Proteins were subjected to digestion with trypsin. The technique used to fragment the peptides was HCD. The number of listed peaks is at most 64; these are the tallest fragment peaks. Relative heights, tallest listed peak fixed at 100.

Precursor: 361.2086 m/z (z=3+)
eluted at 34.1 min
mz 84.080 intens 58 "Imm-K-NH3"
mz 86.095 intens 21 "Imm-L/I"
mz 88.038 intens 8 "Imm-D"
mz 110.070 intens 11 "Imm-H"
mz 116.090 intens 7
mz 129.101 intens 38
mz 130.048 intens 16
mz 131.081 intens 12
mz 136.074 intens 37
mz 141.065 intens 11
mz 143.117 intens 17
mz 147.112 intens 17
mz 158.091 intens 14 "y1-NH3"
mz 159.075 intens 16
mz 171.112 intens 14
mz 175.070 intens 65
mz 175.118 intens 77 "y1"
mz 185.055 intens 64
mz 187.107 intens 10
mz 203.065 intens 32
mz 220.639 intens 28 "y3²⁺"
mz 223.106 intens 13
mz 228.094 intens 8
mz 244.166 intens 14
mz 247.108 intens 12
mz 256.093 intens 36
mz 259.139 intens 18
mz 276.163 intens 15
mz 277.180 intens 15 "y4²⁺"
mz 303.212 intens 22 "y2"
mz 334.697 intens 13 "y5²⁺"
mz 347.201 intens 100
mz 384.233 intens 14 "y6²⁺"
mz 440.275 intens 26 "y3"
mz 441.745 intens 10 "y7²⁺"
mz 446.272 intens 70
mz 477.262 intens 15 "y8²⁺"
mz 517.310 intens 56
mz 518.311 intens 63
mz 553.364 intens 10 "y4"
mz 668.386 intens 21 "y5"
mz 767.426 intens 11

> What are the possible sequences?
KADVDLHKR
Match confidence: confident, 99%

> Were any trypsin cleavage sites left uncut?
The count is 2, after K1 and K8.